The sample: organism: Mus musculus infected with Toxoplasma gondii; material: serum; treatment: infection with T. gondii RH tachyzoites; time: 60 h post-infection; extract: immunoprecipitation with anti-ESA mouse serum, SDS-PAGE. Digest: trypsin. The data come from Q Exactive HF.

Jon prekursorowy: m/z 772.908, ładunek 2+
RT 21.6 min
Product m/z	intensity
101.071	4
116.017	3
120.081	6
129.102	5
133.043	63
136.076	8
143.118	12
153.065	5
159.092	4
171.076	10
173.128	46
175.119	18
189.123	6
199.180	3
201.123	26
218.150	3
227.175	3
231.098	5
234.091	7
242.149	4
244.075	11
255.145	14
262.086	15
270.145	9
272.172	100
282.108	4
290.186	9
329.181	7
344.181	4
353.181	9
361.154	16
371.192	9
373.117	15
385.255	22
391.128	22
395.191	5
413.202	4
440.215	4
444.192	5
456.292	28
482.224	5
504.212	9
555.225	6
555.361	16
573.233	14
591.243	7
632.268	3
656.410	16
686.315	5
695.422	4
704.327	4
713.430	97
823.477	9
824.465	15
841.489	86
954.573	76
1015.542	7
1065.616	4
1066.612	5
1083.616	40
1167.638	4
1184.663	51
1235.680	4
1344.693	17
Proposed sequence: SLC[+57.0215]TELQGTVAIPR
Estimated confidence: 0.99
Also possible: n/a
Mods: carbamidomethylation on C3
Elemental formula: C65H113N19O22S
Theoretical neutral mass: 1543.8028 Da
Share of listed intensity explained: 87%
Bond coverage: 12 of 13
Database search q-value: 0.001
Observed mass: 1543.801 Da
Stretches of unproven order: S1-L2
Ions assigned: [(272.172, "y_2"), (713.430, "y_7"), (841.489, "y_8"), (954.573, "y_9"), (133.043, "immonium C(cam)"), (1184.663, "y_11"), (173.128, "a_2"), (1083.616, "y_10"), (456.292, "y_4"), (201.123, "b_2"), (385.255, "y_3"), (391.128, "internal C[+57.0215]TE"), (175.119, "y_1"), (1344.693, "y_12"), (555.361, "y_5"), (361.154, "b_3"), (656.410, "y_6"), (373.117, "internal C[+57.0215]TE-H2O"), (262.086, "internal C[+57.0215]T"), (824.465, "y_8-NH3"), (255.145, "y_2-NH3"), (573.233, "b_5-H2O"), (244.075, "internal C[+57.0215]T-H2O"), (371.192, "internal ELQ"), (504.212, "internal LC[+57.0215]TE"), (823.477, "y_8-H2O"), (353.181, "internal ELQ-H2O"), (234.091, "internal C[+57.0215]T-CO"), (591.243, "b_5"), (329.181, "internal GTVA"), (231.098, "internal TE"), (444.192, "b_4-H2O"), (686.315, "b_6-H2O"), (1167.638, "y_11-NH3"), (695.422, "y_7-H2O"), (704.327, "b_6"), (101.071, "immonium Q"), (344.181, "internal TEL"), (242.149, "internal LQ")]